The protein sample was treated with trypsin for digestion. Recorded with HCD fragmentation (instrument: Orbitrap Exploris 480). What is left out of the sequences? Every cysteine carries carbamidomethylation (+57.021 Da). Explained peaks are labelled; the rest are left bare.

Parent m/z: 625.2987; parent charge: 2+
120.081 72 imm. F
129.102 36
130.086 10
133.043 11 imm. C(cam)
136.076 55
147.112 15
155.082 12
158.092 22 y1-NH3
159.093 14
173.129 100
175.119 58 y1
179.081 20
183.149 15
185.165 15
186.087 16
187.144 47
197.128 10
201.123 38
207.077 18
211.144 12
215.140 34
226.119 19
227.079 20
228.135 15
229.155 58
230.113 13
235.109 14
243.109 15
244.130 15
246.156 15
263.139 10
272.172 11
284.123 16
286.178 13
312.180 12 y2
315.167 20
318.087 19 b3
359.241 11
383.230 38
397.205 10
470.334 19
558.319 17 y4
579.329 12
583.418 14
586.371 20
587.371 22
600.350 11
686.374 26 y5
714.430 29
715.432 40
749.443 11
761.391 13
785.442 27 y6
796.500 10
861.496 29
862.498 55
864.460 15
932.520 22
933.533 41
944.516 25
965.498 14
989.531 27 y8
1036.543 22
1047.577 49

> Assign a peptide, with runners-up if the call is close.
[Carbamyl]-GCGFVQFVHR (good)

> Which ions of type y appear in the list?
y1, y2, y4, y5, y6 and y8.

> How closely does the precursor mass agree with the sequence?
Calc. m/z 625.2984, error +0.5 ppm.

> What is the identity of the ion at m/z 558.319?
m/z 558.319, ion y4, the last 4 residues (FVHR), charge 1+.